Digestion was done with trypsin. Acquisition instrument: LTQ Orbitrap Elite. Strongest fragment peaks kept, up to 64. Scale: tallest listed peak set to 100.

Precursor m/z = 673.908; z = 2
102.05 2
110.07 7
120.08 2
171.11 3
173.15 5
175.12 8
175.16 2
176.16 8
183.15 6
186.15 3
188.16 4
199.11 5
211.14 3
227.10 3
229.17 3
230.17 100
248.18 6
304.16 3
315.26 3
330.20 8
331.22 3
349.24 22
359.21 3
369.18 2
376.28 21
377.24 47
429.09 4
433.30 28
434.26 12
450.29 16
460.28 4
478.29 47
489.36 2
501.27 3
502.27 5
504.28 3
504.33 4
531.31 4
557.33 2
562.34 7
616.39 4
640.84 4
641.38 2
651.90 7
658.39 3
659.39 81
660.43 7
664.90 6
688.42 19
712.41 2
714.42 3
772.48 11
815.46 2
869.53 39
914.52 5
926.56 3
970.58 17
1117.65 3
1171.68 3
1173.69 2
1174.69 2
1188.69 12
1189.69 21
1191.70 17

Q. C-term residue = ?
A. K (lysine).

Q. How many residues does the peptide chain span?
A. It contains 8 residues.

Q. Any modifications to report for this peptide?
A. Yes, this peptide has a TMT 6/10/11-plex tag on the N-terminus and a TMT 6/10/11-plex tag on K8.

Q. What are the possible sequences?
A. [TMT6plex]-FTPLPEGK[TMT6plex]
Conf.: 99%

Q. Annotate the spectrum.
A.
m/z 102.05: imm E
m/z 120.08: imm F
m/z 171.11: internal TP-CO
m/z 183.15: internal PL-CO
m/z 199.11: internal TP
m/z 211.14: internal PL
m/z 227.10: internal PE
m/z 230.17: intact tag
m/z 330.20: y4++
m/z 349.24: a1
m/z 376.28: y1
m/z 377.24: b1
m/z 433.30: y2
m/z 450.29: a2
m/z 460.28: b2-H2O
m/z 478.29: b2
m/z 557.33: b3-H2O
m/z 562.34: y3
m/z 641.38: y4-H2O
m/z 659.39: y4
m/z 660.43: a4
m/z 664.90: precursor-H2O++
m/z 688.42: b4
m/z 772.48: y5
m/z 869.53: y6
m/z 914.52: b6
m/z 970.58: y7

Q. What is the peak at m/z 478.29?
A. m/z 478.29 is labelled b2, which refers to the first 2 residues (FT), charge 1+.

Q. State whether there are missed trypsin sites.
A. None were missed.

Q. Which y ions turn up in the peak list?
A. y1, y2, y3, y4, y5, y6 and y7.

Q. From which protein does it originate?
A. CAAX prenyl protease (Zmpste24, A6IS04), residues 226 to 233.